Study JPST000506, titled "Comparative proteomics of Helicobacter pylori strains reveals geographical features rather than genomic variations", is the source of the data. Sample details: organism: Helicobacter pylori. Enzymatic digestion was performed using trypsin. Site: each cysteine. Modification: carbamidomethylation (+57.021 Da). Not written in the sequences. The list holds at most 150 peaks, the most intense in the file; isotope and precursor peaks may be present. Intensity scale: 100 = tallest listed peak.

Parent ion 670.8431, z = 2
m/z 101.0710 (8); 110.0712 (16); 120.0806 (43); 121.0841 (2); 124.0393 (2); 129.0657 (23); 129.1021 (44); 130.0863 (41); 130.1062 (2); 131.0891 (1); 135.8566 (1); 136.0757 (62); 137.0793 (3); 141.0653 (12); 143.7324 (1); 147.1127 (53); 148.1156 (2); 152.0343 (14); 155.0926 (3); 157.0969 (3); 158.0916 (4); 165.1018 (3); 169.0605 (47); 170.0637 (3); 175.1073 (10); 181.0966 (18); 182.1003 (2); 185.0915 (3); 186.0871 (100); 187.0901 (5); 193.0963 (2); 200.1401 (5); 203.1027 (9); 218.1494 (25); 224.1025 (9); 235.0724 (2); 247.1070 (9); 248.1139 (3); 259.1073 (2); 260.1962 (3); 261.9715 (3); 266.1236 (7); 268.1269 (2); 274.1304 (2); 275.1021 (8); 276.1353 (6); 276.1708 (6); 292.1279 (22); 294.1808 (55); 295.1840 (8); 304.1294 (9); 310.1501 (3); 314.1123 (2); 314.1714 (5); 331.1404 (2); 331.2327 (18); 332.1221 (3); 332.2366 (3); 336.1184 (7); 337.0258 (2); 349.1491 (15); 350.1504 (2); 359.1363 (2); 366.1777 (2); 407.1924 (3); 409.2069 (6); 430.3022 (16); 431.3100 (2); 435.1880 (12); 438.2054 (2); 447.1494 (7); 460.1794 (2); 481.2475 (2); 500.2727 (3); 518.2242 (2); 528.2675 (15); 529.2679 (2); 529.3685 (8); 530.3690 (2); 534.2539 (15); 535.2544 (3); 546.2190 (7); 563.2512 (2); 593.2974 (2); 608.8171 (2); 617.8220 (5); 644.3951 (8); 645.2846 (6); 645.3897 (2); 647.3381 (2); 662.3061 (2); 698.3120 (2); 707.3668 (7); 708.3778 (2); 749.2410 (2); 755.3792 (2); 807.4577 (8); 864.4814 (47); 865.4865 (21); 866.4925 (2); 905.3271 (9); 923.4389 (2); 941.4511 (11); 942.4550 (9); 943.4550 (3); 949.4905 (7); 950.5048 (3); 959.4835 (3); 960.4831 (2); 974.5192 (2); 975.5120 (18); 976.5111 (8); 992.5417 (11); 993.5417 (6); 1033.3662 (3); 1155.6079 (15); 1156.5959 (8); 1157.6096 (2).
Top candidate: GQYQGYDVVIAK - 0.99
Modified residues: none | Molecular formula: C61H93N15O19 | From protein: Glutamine ABC transporter substrate-binding protein (AA977_05410, A0A1A9HFQ2) | Species: Helicobacter pylori | Precursor neutral mass: 1339.672 Da | Order not shown by the fragments: G1-Q2
Peaks accounted for: 101.07 -> Imm-Q, 129.10 -> y1-H2O+, 130.09 -> y1-NH3+, 130.11 -> y1-H2O+ isotope, 131.09 -> y1-NH3+ isotope, 136.08 -> Imm-Y, 137.08 -> Imm-Y isotope, 147.11 -> y1+, 148.12 -> y1+ isotope, 158.09 -> a2+, 169.06 -> b2-NH3+, 170.06 -> b2-NH3+ isotope, 186.09 -> b2+, 187.09 -> b2+ isotope, 200.14 -> y2-H2O+, 218.15 -> y2+, 292.13 -> internal QY, 314.17 -> internal DVV, 331.14 -> b3-H2O+, 331.23 -> y3+, 332.12 -> b3-NH3+, 332.24 -> y3+ isotope, 336.12 -> internal GYD, 349.15 -> b3+, 350.15 -> b3+ isotope, 430.30 -> y4+, 435.19 -> internal GYDV, 460.18 -> b4-NH3+, 529.37 -> y5+, 530.37 -> y5+ isotope, 644.40 -> y6+, 807.46 -> y7+, 864.48 -> y8+, 865.49 -> y8+ isotope, 866.49 -> y8+ 2nd isotope, 974.52 -> y9-H2O+, 975.51 -> y9-NH3+, 976.51 -> y9-NH3+ isotope, 992.54 -> y9+, 993.54 -> y9+ isotope, 1155.61 -> y10+